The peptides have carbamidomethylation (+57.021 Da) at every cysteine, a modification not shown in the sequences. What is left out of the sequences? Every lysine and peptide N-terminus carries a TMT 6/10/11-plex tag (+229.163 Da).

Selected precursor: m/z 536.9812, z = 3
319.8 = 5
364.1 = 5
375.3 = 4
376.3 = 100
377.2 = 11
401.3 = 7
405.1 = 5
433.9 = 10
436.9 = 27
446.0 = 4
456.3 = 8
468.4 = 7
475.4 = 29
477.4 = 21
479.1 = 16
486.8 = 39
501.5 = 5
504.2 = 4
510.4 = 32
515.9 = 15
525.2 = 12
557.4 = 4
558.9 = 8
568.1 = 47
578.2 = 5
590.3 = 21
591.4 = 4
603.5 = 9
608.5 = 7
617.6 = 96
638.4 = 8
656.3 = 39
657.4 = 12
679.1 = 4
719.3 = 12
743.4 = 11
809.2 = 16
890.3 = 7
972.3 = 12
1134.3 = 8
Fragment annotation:
376.3 y1
377.2 y1 isotope
433.9 y5++
436.9 b6-H2O++
446.0 b6++
456.3 b2
468.4 y6-H2O++
475.4 y2
477.4 y6++
501.5 b7-H2O++
510.4 b7++
557.4 b3
558.9 b8-H2O++
568.1 b8++
590.3 y3
591.4 y3 isotope
608.5 b9-H2O++
617.6 b9++
638.4 b4-H2O
656.3 b4
657.4 b4 isotope
719.3 y4
743.4 b5
890.3 b6
Peptide: IITVSM(ox)EDVK
Posterior probability: 0.99
Could also be: none
Formula: C65[13C]8H127N13[15N]2O22S | Monoisotopic mass: 1607.9210 Da | Matched intensity: 76% | Backbone bonds with an ion: 8 of 9 | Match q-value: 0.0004 | From protein: RNA cytosine C(5)-methyltransferase NSUN2 (NSUN2, Q08J23)

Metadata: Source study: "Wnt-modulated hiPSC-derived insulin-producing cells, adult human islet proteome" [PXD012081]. Biological source: Homo sapiens. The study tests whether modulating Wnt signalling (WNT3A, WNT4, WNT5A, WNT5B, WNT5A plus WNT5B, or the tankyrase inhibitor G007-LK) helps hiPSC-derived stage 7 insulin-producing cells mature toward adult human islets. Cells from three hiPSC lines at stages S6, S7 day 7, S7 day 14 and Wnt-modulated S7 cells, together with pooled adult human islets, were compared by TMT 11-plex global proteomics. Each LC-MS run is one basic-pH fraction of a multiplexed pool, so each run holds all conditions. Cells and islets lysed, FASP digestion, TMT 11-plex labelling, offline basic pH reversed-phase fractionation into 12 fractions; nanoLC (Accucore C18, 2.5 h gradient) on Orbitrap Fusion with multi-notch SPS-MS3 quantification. Sample conditions: run type: fraction series; material: hiPSC-derived pancreatic endocrine cells and adult pancreatic islets (mixed in TMT pool); extract: basic pH reversed-phase peptide fraction. Protease: trypsin. Acquired on Orbitrap Fusion with CID. Fragment m/z values are accurate only to about 0.5.